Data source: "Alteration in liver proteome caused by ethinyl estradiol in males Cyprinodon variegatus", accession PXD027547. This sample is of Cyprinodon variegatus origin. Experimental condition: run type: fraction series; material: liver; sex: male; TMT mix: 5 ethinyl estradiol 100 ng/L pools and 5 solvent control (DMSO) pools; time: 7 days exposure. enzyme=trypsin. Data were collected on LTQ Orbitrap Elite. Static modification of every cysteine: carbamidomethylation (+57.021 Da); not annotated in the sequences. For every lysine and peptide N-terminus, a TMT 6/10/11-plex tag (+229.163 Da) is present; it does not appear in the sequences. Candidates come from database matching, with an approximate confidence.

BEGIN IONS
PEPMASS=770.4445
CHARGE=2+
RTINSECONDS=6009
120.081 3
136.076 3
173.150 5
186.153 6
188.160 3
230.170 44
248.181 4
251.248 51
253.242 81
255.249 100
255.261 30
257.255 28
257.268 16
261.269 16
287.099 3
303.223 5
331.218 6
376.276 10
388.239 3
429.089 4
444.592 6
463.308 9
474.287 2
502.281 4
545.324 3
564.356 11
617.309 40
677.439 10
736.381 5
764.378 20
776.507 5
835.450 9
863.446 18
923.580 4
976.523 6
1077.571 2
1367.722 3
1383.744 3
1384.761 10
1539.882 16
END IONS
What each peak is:
mz,ion
376.28,y1+
463.31,y2+
564.36,y3+
677.44,y4+
776.51,y5+
923.58,y6+
331.22,b1+
388.24,b2+
502.28,b3+
617.31,b4+
764.38,b5+
863.45,b6+
976.52,b7+
1077.57,b8+
303.22,a1+
474.29,a3+
736.38,a5+
835.45,a6+
1539.88,parent+
287.10,int GND
120.08,immonium F
230.17,intact tag
Interpretation: TGNDFVITSK (secure)
Modified residues: only the fixed ones; Formula: C63[13C]8H116N14[15N]2O21; Theoretical neutral mass: 1538.8710 Da; Mass error: +2.2 ppm; Matched intensity: 39%; Backbone bonds with an ion: 9 of 9; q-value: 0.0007; Cleavage: one end was not made by the enzyme